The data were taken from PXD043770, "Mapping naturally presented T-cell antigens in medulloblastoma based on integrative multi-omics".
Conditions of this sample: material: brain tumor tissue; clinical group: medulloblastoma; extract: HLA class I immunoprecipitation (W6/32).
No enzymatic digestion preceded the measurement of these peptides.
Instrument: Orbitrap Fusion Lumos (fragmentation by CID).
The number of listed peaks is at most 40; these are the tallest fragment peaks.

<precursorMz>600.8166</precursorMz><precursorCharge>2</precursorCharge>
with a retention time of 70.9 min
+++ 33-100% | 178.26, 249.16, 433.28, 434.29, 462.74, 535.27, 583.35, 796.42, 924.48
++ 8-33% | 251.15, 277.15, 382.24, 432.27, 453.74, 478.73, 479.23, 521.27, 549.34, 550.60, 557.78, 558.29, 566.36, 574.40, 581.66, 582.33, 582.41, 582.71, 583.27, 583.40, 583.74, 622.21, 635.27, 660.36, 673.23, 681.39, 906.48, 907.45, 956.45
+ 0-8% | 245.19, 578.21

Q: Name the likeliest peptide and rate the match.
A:
* YLQDDALHLL, 99%

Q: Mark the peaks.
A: y2 245.19, a2 249.16, internal LH 251.15, b2 277.15, y3 382.24, y8-H2O²⁺ 453.74, y8²⁺ 462.74, b8²⁺ 478.73, b8²⁺ 13C 479.23, b9²⁺ 535.27, y5 566.36, b5 635.27, y6 681.39, y7 796.42, y8-NH3 907.45, y8 924.48, b8 956.45

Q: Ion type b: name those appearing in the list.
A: b2, b5, b8 and b9.